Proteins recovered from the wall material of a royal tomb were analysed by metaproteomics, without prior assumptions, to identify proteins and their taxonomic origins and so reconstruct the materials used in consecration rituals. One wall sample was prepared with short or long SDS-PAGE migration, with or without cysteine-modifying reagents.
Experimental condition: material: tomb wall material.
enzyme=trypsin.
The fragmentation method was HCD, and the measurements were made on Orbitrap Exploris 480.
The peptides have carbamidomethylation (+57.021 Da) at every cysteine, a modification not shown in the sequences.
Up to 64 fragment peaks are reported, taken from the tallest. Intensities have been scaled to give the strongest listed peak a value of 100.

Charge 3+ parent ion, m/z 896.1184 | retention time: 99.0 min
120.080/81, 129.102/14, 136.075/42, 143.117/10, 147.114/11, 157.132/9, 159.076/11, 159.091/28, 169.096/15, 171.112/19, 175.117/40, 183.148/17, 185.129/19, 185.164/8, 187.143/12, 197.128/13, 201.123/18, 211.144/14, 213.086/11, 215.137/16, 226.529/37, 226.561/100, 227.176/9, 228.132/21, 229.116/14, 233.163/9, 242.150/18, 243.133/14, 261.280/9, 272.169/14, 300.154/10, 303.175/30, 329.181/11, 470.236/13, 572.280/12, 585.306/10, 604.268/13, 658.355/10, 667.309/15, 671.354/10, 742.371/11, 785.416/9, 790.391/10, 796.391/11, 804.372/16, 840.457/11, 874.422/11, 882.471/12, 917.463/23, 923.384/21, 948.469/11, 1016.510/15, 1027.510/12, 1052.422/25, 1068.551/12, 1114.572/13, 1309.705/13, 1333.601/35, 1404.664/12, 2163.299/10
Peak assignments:
m/z 175.117: y1+ +R
m/z 303.175: y2+ +Q
m/z 604.268: y5+ +ADD
m/z 923.384: y8+ +GFD
m/z 1052.422: y9+ +E
m/z 1333.601: y12+ +PAI
m/z 667.309: y12++
m/z 1404.664: y13+ +A
m/z 874.422: y16++ +ETL
m/z 470.236: b5+
m/z 840.457: b9+
m/z 1068.551: b11+ +VE
m/z 129.102: a2+
m/z 300.154: internal IEG
m/z 120.080: Imm-F
Interpretation: GVQNAVTAVVETLAPAIEGFDADDQR, probability 90%
Elemental formula: C115H184N32O42
Theoretical neutral mass: 2685.3246 Da
Mass error: +3.3 ppm
Cleavages seen: 11 of 25
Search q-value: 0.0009
Neutral mass: 2685.333 Da
Order not shown by the fragments: G1-A5, V6-V9, T12-L13, P15-I17, G19-D21, A22-D24